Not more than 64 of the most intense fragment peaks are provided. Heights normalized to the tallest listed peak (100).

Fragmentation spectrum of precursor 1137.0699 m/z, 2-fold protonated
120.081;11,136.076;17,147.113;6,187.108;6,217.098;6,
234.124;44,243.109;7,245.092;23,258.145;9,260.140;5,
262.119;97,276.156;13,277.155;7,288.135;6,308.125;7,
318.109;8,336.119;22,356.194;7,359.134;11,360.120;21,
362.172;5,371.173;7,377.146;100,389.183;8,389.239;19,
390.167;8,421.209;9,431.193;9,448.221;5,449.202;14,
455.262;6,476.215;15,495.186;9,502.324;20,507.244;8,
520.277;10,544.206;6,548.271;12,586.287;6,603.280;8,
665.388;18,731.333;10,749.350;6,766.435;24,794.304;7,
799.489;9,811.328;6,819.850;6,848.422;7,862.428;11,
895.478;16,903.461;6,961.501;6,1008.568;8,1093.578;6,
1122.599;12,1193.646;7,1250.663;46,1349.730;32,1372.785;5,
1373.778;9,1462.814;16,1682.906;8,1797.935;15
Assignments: 147.113 (y1) | 276.156 (y2) | 389.239 (y3) | 502.324 (y4) | 665.388 (y5) | 766.435 (y6) | 895.478 (y7) | 1008.568 (y8) | 1122.599 (y9) | 1193.646 (y10) | 1250.663 (y11) | 1349.730 (y12) | 1462.814 (y13) | 1682.906 (y15) | 1797.935 (y16) | 262.119 (b2) | 377.146 (b3) | 476.215 (b4) | 811.328 (b7) | 258.145 (y2-H2O) | 245.092 (b2-NH3) | 359.134 (b3-H2O) | 360.120 (b3-NH3) | 794.304 (b7-NH3) | 234.124 (a2) | 448.221 (a4) | 243.109 (int GAN) | 277.155 (int YI) | 336.119 (int N[Deamidated]GY) | 356.194 (int GANI) | 362.172 (int FDV) | 449.202 (int N[Deamidated]GYI) | 507.244 (int IETY) | 120.081 (Imm-F) | 136.076 (Imm-Y)
Proposed peptides:
1. NFDVN[Deamidated]GYIVGANIETYLLEK, 0.99
Modified residues: deamidation on N5
Calculated monoisotopic mass: 2272.1263 Da
Precursor mass error: -0.5 ppm
Matched intensity: 76%
Cleavages seen: 17 of 19
Protein match: Myosin-9 (MYH9, P35579)
Stretches of unproven order: N1-F2, G6-Y7

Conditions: In terms of species, the sample is from Homo sapiens. Experimental condition: clinical group: histologically normal; time: adult; material: CD4+ T cells; extract: basic reversed-phase peptide fractionation; method: basic reversed-phase fractionation, LTQ Orbitrap Elite; fraction: 22. Fragmented using HCD.